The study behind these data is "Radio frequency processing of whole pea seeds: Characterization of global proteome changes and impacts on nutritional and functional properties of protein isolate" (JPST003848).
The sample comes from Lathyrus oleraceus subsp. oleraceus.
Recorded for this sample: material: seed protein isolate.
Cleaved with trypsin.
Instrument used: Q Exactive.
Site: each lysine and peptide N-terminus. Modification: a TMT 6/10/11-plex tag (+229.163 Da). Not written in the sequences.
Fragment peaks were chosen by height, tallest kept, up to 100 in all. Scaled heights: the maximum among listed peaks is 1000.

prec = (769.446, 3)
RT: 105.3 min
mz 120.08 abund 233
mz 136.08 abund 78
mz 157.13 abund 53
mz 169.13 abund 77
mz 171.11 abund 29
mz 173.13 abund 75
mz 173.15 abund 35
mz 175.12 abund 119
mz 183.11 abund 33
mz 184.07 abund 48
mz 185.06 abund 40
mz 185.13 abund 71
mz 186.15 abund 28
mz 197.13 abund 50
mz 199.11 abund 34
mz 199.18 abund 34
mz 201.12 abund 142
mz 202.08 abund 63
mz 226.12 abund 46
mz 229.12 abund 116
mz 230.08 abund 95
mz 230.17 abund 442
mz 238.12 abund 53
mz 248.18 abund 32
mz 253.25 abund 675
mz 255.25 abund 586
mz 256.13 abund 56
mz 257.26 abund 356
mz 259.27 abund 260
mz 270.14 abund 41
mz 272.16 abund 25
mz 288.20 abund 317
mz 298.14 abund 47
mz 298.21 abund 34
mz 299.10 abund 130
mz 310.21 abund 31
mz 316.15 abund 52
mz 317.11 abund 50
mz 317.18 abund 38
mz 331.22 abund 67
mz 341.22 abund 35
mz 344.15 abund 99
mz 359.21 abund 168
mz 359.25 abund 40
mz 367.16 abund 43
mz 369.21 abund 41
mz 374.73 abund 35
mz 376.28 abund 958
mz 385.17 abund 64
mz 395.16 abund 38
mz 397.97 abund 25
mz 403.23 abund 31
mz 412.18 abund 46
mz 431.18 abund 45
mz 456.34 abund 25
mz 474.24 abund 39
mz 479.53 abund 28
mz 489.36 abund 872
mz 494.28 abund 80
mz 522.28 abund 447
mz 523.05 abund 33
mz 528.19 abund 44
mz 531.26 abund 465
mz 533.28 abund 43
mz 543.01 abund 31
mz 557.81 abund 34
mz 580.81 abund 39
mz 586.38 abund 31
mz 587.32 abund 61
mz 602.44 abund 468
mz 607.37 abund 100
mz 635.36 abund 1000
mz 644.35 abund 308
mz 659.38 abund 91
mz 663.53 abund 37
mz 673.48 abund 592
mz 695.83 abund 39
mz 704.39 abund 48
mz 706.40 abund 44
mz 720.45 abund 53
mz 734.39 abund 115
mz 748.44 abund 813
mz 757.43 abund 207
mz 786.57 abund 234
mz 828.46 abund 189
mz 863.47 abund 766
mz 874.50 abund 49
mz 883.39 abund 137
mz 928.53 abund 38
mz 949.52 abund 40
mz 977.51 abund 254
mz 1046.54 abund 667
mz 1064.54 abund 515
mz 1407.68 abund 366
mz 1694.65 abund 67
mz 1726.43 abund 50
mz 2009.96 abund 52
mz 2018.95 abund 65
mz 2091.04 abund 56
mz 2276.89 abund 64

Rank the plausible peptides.
EYLIDNSLDDLIAILK [99%]

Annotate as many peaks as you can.
mz,ion
136.08,immonium Y
157.13,internal IA-CO
173.13,internal SL-CO
183.11,internal SL-H2O
184.07,internal NS-H2O
185.13,internal IA
201.12,internal SL
202.08,internal NS
229.12,internal ID
230.08,internal DN
230.17,whole tag
298.14,internal SLD-H2O
298.21,internal LIA
299.10,internal DNS-H2O
316.15,internal SLD
317.11,internal DNS
331.22,a(1)
344.15,internal LDD
359.21,b(1)
359.25,y(1)-NH3
376.28,y(1)
431.18,internal SLDD
489.36,y(2)
494.28,a(2)
522.28,b(2)
602.44,y(3)
607.37,a(3)
635.36,b(3)
673.48,y(4)
720.45,a(4)
748.44,b(4)
786.57,y(5)
863.47,b(5)
949.52,a(6)
977.51,b(6)
1046.54,b(7)-H2O
1064.54,b(7)
1407.68,b(10)

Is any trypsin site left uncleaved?
There are none.

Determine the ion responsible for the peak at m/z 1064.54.
mz=1064.54; ion=b(7); description=the first 7 residues (EYLIDNS), charge 1+

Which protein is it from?
W2 domain-containing protein (KIW84_033421, A0A9D4XVS8, Pisum sativum), residues 191 to 206.